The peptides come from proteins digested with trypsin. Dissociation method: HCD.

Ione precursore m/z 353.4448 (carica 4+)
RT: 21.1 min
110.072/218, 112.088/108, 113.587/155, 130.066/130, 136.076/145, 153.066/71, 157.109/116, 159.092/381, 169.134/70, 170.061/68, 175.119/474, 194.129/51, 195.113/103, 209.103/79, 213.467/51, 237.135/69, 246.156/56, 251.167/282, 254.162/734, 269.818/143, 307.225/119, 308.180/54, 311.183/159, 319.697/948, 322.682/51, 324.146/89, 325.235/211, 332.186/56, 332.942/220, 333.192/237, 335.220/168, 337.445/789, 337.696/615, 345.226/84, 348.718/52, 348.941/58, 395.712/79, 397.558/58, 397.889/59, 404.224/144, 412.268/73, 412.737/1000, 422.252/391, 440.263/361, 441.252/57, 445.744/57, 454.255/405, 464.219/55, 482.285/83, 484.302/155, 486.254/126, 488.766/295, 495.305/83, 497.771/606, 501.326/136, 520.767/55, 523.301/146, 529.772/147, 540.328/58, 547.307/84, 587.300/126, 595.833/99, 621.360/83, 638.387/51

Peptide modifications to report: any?
Reportable modification: yes; oxidation on M5.

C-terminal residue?
Arginine (R).

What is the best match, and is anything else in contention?
- RPVSM[Oxidation]WHAVRR 99%

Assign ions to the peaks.
immonium H: 110.072
immonium R-NH3: 112.088
y1-H2O: 157.109
immonium W: 159.092
y1: 175.119
internal-HA: 209.103
y5 3+: 213.467
b2-NH3: 237.135
y4 2+: 251.167
b2: 254.162
y5-NH3 2+: 311.183
y5 2+: 319.697
internal-WH: 324.146
a3: 325.235
b3-H2O: 335.220
p-CH4SO 4+: 337.445
p-CH4SO 4+ isotope: 337.696
p-H2O 4+: 348.941
y6-NH3 2+: 404.224
a4: 412.268
y6 2+: 412.737
b4-H2O: 422.252
b4: 440.263
y7-CH4SO 2+: 454.255
y4-NH3: 484.302
y7 2+: 486.254
y8-CH4SO 2+: 497.771
y4: 501.326
y8-H2O 2+: 520.767
b5-CH4SO: 523.301
y8 2+: 529.772
b5: 587.300
y5-NH3: 621.360
y5: 638.387